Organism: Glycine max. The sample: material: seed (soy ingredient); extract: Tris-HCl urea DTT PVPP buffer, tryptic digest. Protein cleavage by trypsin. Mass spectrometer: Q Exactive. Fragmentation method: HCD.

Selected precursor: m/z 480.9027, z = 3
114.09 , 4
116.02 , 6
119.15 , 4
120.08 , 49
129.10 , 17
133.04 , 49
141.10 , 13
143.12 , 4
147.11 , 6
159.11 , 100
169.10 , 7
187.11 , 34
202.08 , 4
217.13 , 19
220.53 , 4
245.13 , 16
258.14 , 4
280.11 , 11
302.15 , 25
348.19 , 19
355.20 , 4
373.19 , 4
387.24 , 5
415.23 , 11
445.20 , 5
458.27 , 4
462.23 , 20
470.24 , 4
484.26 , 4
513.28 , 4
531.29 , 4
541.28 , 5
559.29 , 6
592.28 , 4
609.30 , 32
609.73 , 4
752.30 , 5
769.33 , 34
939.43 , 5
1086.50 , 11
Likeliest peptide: SVAPFGLC[+57.0215]FNSNK
Assignment confidence: 0.99
Alternatives: none
Modifications: carbamidomethylation on C8 | Chemical formula: C64H97N17O19S | Calculated mass: 1439.6867 Da | Intensity explained: 88% | Backbone bonds with an ion: 10 of 12 | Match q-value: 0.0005
Peak labels: 120.08 (F immonium), 129.10 (y1-H2O), 133.04 (C(cam) immonium), 147.11 (y1), 159.11 (a2), 169.10 (b2-H2O), 187.11 (b2), 202.08 (int(NS)), 217.13 (int(PF-CO)), 245.13 (int(PF)), 258.14 (b3), 302.15 (int(PFG)), 348.19 (y3), 355.20 (b4), 373.19 (int(APFG)), 415.23 (int(VAPF)), 445.20 (y4-NH3), 462.23 (y4), 484.26 (b5-H2O), 531.29 (a6), 541.28 (b6-H2O), 559.29 (b6), 592.28 (y10(2+)), 609.30 (y5), 752.30 (y6-NH3), 769.33 (y6), 939.43 (y8), 1086.50 (y9)